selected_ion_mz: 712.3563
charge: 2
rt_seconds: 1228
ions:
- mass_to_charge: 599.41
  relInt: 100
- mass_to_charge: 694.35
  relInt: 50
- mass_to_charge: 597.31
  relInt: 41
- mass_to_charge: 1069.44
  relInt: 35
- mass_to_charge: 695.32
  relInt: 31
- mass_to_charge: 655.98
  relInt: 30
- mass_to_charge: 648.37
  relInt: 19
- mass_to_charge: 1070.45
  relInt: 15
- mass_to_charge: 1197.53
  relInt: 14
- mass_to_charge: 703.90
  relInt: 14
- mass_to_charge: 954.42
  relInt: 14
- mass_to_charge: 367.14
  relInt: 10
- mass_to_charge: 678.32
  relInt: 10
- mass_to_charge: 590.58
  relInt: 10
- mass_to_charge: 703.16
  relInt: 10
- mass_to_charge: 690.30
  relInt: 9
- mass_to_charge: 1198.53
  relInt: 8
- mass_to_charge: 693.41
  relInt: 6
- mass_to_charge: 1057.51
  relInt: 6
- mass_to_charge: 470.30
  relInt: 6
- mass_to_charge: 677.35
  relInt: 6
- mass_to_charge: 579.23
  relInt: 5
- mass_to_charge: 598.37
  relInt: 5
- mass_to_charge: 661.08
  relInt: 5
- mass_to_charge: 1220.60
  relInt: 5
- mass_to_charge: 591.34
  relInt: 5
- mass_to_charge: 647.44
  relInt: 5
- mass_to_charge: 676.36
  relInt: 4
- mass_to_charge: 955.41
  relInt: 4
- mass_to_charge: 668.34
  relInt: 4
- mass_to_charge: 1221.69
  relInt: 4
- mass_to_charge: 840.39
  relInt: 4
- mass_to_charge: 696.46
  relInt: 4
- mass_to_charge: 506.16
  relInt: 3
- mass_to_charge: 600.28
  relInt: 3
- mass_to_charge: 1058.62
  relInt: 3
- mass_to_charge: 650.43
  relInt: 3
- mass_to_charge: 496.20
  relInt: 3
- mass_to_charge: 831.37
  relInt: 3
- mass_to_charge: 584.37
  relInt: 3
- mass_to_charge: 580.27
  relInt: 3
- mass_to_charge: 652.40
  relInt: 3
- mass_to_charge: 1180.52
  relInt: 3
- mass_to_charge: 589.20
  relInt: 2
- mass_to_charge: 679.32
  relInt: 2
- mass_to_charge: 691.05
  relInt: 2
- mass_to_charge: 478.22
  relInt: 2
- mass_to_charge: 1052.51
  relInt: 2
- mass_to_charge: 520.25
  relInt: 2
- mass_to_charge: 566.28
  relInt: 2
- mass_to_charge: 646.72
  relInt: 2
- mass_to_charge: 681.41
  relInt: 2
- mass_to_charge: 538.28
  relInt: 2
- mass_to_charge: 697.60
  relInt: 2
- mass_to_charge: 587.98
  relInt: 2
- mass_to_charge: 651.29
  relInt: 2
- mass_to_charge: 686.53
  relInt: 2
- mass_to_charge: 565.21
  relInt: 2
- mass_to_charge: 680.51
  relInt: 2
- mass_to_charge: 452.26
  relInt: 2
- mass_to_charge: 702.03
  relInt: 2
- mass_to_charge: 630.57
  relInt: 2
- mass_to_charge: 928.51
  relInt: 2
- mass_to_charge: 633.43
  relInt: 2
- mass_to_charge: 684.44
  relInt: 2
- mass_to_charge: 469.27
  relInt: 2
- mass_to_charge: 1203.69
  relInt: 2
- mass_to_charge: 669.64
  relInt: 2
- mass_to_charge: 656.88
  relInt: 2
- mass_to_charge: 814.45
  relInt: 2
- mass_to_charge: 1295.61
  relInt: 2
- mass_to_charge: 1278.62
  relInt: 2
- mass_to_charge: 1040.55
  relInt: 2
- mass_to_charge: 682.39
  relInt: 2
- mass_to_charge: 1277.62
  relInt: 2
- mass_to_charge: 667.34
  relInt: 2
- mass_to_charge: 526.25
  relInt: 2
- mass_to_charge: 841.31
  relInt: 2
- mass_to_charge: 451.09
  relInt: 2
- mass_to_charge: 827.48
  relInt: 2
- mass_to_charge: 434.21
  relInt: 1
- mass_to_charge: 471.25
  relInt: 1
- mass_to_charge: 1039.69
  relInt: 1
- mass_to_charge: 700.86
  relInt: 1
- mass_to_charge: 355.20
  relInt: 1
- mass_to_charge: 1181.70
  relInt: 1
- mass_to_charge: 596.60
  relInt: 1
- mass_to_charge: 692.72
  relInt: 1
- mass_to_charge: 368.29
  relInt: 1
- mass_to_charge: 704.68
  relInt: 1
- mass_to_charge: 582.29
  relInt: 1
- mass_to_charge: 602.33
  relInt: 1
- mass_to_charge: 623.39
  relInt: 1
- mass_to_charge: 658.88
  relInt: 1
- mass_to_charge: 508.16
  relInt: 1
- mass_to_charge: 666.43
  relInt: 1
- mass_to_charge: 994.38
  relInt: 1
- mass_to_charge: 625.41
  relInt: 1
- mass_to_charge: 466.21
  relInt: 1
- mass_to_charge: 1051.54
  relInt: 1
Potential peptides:
1. ILKDNENTEYGK [very high]
Elemental formula: C61H98N16O23 | Theoretical neutral mass: 1422.6991 Da | Precursor error: -0.7 ppm | Intensity explained: 63% | Protein's organism: Butyrivibrio fibrisolvens | Measured neutral mass: 1422.698 Da
Peak annotations: 367.14 y3, 368.29 y3 M+1, 470.30 b4, 471.25 b4 M+1, 496.20 y4, 566.28 b5-H2O, 579.23 y5-H2O, 584.37 b5, 597.31 y5, 598.37 y5 M+1, 599.41 y10(2+), 655.98 y11(2+), 693.41 y6-H2O, 694.35 y6-NH3, 703.16 parent-H2O(2+), 840.39 y7, 841.31 y7 M+1, 954.42 y8, 955.41 y8 M+1, 1052.51 y9-NH3, 1057.51 b9, 1058.62 b9 M+1, 1069.44 y9, 1070.45 y9 M+1, 1180.52 y10-NH3, 1181.70 y10-NH3 M+1, 1197.53 y10, 1198.53 y10 M+1, 1220.60 b10, 1221.69 b10 M+1

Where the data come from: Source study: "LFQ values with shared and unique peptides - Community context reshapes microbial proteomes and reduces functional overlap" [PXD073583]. Cell pellets sonicated, proteins separated by SDS-PAGE with in-gel digestion, or S-Trap plus basic pH reversed-phase fractionation for pairwise pellets; supernatants enriched with StrataClean beads then gel. C18 nanoLC, CID data-dependent MS/MS on LTQ Orbitrap, Velos Pro or Elite. Experimental condition: medium: YCFA medium. The sample was digested using trypsin. The fragments were produced by CID. Fragment tolerance: 0.5 m/z.